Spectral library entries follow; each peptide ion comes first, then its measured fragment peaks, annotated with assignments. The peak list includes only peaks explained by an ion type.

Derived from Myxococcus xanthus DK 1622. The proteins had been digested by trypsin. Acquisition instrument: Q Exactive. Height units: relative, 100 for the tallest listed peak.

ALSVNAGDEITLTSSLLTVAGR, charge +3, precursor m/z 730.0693
- 157.1342 (52) [a_2]
- 171.1131 (25) [VA internal]
- 173.1294 (18) [LS-CO internal]
- 175.1191 (52) [y_1]
- 185.1290 (49) [b_2]
- 187.1444 (34) [IT-CO internal]
- 197.1288 (20) [IT-H2O internal]
- 199.1805 (50) [LL-CO internal]
- 201.1233 (20) [LS internal]
- 215.1399 (34) [IT internal]
- 227.1751 (38) [LL internal]
- 232.1401 (24) [y_2]
- 254.1501 (30) [b_3-H2O]
- 272.1623 (28) [b_3]
- 303.1786 (36) [y_3]
- 353.2178 (20) [b_4-H2O]
- 402.2468 (42) [y_4]
- 503.2939 (88) [y_5]
- 616.3773 (100) [y_6]
- 816.4951 (40) [y_8]
- 903.5257 (44) [y_9]
- 1004.5742 (53) [y_10]
- 1053.5192 (23) [b_11-H2O]
Est. probability: 0.99

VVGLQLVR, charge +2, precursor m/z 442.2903
- 72.0816 (100) [imm V]
- 84.0450 (3) [imm Q-NH3]
- 86.0971 (34) [imm L/I]
- 101.0714 (3) [imm Q]
- 129.1023 (5) [VG-CO internal]
- 143.1180 (5) [GL-CO internal]
- 157.0972 (1) [VG internal]
- 171.1134 (3) [GL internal]
- 171.1492 (68) [a_2]
- 175.1190 (12) [y_1]
- 185.1650 (2) [LV-CO internal]
- 199.1441 (19) [b_2]
- 213.1597 (1) [LV internal]
- 256.1656 (6) [b_3]
- 257.1635 (1) [y_2-NH3]
- 274.1870 (2) [y_2]
- 299.1715 (4) [GLQ internal]
- 370.2452 (1) [y_3-NH3]
- 387.2718 (4) [y_3]
- 412.2546 (2) [GLQL internal]
- 498.2980 (1) [y_4-NH3]
- 515.3309 (9) [y_4]
- 628.4170 (3) [y_5]
- 685.4351 (64) [y_6]
- 784.5035 (7) [y_7]
Est. probability: 0.99

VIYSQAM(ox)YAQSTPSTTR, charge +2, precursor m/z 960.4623
- 136.0757 (35) [imm Y]
- 175.1190 (11) [y_1]
- 185.1650 (46) [a_2]
- 213.1596 (52) [b_2]
- 216.0985 (11) [SQ internal]
- 219.0800 (5) [AM(ox) internal]
- 251.1019 (12) [YS internal]
- 276.1664 (6) [y_2]
- 287.1346 (10) [SQA internal]
- 361.1514 (13) [YSQ-H2O internal]
- 376.2222 (13) [b_3]
- 379.1611 (10) [YSQ internal]
- 450.1996 (4) [YSQA internal]
- 463.2572 (4) [b_4]
- 544.2744 (6) [y_5-NH3]
- 561.2993 (100) [y_5]
- 662.3502 (37) [b_6]
- 749.3792 (46) [y_7]
- 809.3871 (10) [b_7]
- 860.4144 (4) [y_8-NH3]
- 877.4402 (49) [y_8]
- 948.4752 (60) [y_9]
- 1111.5382 (56) [y_10]
- 1194.5703 (30) [y_11-CH4SO]
- 1265.6154 (42) [y_12-CH4SO]
- 1329.6090 (37) [y_12]
- 1393.6764 (5) [y_13-CH4SO]
- 1457.6715 (6) [y_13]
- 1544.7059 (18) [y_14]
- 1643.7722 (12) [y_15-CH4SO]
- 1707.7723 (13) [y_15]
Est. probability: 0.99

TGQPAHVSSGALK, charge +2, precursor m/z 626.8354
- 101.0715 (100) [imm Q]
- 110.0717 (15) [imm H]
- 129.1022 (27) [y_1-H2O]
- 130.0865 (20) [y_1-NH3]
- 131.0814 (4) [a_2]
- 147.1128 (42) [y_1]
- 159.0764 (27) [b_2]
- 186.0871 (4) [GQ internal]
- 237.1351 (8) [HV internal]
- 259.1404 (4) [a_3]
- 260.1971 (12) [y_2]
- 287.1348 (28) [b_3]
- 306.1564 (7) [PAH internal]
- 399.7279 (21) [y_8²⁺]
- 435.2456 (4) [y_9²⁺]
- 474.7663 (3) [y_10-H2O²⁺]
- 475.2842 (4) [y_5]
- 483.7717 (59) [y_10²⁺]
- 538.7982 (15) [y_11-H2O²⁺]
- 539.2912 (15) [y_11-NH3²⁺]
- 562.3208 (24) [y_6]
- 592.2829 (8) [b_6]
- 618.3211 (12) [p-NH3²⁺]
- 661.3889 (17) [y_7]
- 798.4459 (22) [y_8]
- 869.4832 (9) [y_9]
- 966.5376 (74) [y_10]
- 993.4697 (11) [b_11]
Est. probability: 0.99

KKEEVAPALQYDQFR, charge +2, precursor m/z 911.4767
- 175.1190 (15) [y_1]
- 257.1972 (19) [b_2]
- 368.2292 (5) [b_3-H2O]
- 386.2415 (10) [b_3]
- 450.2458 (22) [y_3]
- 515.2863 (4) [b_4]
- 586.3543 (3) [a_5]
- 596.3380 (4) [b_5-H2O]
- 614.3477 (21) [b_5]
- 667.3769 (4) [b_6-H2O]
- 668.3675 (3) [b_6-NH3]
- 685.3887 (37) [b_6]
- 728.3385 (3) [y_5]
- 847.4338 (13) [y_14²⁺]
- 856.3892 (4) [y_6]
- 969.4803 (4) [y_7]
- 1137.5682 (100) [y_9]
- 1208.6061 (62) [y_10]
- 1307.6647 (18) [y_11]
- 1372.7159 (4) [b_12]
- 1436.7174 (16) [y_12]
- 1547.7339 (4) [y_13-H2O]
- 1565.7570 (35) [y_13]
Est. probability: 0.99

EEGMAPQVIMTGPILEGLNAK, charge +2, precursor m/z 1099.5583
- 198.1242 (13) [PQ-CO internal]
- 218.1503 (11) [y_2]
- 226.1187 (100) [PQ internal]
- 241.0822 (11) [b_2-H2O]
- 285.1564 (20) [GLN internal]
- 298.1041 (15) [b_3-H2O]
- 316.1141 (30) [b_3]
- 325.1872 (96) [PQV internal]
- 332.1931 (18) [y_3]
- 389.1487 (10) [EGMA internal]
- 396.2243 (10) [APQV internal]
- 429.1455 (22) [b_4-H2O]
- 438.2723 (46) [PQVI internal]
- 447.1548 (10) [b_4]
- 500.1812 (20) [b_5-H2O]
- 502.2988 (38) [y_5]
- 518.1917 (11) [b_5]
- 631.3441 (19) [y_6]
- 744.4240 (20) [y_7]
- 840.9736 (17) [y_16²⁺]
- 842.3732 (13) [b_8]
- 954.5632 (35) [y_9]
- 1011.5838 (68) [y_10]
- 1112.6324 (55) [y_11]
- 1243.6722 (99) [y_12]
- 1356.7589 (76) [y_13]
- 1455.8334 (30) [y_14]
- 1680.9368 (85) [y_16]
Est. probability: 0.90